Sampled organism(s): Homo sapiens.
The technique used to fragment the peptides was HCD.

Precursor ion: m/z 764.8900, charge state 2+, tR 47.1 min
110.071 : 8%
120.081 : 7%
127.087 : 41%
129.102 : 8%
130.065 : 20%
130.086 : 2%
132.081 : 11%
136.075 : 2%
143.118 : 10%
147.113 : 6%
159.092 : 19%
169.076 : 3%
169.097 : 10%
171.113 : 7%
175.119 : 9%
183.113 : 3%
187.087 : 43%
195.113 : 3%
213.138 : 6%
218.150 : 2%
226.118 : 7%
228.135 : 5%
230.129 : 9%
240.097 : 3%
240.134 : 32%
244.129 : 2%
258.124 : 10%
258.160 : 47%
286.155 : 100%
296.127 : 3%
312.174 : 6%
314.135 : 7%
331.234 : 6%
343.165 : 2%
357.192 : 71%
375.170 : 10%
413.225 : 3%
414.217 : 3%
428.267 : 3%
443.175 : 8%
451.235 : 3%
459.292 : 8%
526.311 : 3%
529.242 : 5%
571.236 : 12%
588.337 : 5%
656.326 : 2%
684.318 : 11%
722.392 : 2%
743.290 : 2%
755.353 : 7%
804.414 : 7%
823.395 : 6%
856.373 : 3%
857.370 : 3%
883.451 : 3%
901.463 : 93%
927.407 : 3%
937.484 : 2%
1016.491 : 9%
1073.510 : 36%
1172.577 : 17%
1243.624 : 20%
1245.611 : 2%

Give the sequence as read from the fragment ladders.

The precursor's neutral mass is 1527.765 Da, given m/z 764.8900 and charge 2+.

y ions, from the C-terminus, starting at water plus a proton (19.018):
y1 147.113: +128.095 = K
y2 218.150: +71.037 = A
y3 331.234: +113.084 = L/I
y4 459.292: +128.058 = Q
y5 588.337: +129.045 = E
y7 804.414: +216.077 = possibly D + T, or E + S (order not shown)
y8 901.463: +97.049 = P
y9 1016.491: +115.028 = D
y10 1073.510: +57.019 = G
y11 1172.577: +99.067 = V
y12 1243.624: +71.047 = A
Final y -> MH+: 285.15 = possibly E + R, or V + W (order not shown)

Stepping through the b ions from the N-terminus, beginning from a proton (1.007):
b2 286.155: +285.148 = possibly E + R, or V + W (order not shown)
b3 357.192: +71.037 = A

Combined: <285.148>AVGDP<216.077>EQLAK. These steps give only the mass of each gap. L is written for L/I.

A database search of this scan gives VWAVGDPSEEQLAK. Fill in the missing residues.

285.148: VW, 285.148 by calculation
216.077: SE, 216.075 by calculation
Its calculated mass is 1527.757 Da, and the precursor gives 1527.765.

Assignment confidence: 0.90
Ion assignments: 129.102 y1-18; 130.086 y1-17; 143.118 internal AV-28; 147.113 y1; 159.092 imm. W; 171.113 internal AV; 218.150 y2; 228.135 internal AVG; 230.129 internal WA-28; 258.124 internal WA; 258.160 a2; 286.155 b2; 296.127 internal PSE-18; 314.135 internal PSE; 331.234 y3; 357.192 b3; 443.175 internal PSEE; 451.235 y8^2; 459.292 y4; 571.236 internal PSEEQ; 588.337 y5; 684.318 internal PSEEQL; 804.414 y7; 883.451 y8-18; 901.463 y8; 1016.491 y9; 1073.510 y10; 1172.577 y11; 1243.624 y12